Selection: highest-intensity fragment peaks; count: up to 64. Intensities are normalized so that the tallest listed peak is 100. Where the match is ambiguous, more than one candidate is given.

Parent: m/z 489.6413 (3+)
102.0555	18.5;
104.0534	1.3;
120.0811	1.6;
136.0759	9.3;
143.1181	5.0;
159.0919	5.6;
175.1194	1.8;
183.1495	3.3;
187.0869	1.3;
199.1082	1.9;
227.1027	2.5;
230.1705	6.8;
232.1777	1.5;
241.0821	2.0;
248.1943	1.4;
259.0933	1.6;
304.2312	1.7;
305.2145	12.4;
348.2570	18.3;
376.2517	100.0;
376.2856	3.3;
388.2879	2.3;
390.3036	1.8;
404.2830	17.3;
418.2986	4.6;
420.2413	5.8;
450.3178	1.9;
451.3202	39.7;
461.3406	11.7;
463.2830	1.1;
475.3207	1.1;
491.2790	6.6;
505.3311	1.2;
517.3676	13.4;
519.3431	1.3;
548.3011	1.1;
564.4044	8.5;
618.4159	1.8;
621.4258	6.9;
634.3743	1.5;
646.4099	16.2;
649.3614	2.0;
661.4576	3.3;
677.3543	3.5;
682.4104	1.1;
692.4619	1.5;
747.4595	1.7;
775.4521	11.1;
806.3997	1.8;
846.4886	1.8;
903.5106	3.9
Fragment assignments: 451.3202: y1, 564.4044: y2, 621.4258: y3, 692.4619: y4, 404.2830: b1, 517.3676: b2, 646.4099: b3, 775.4521: b4, 846.4886: b5, 903.5106: b6, 376.2856: a1, 618.4159: a3, 747.4595: a4, 102.0555: Imm-E, 305.2145: whole tag
Best candidate: (+304.21)-VLEEAGLK(+304.21) 0.99
Mods: a TMTpro tag on the N-terminus and a TMTpro tag on K8
Formula: C54[13C]14H117N11[15N]4O19
Mass error: +1.3 ppm
Bond coverage: 7 of 7
Residues the ladder does not order: none

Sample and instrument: Sample: Arabidopsis thaliana. Recorded for this sample: material: seedlings; medium: MS solid medium. For digestion, trypsin was used. How were the spectra acquired? On Q Exactive HF, using HCD.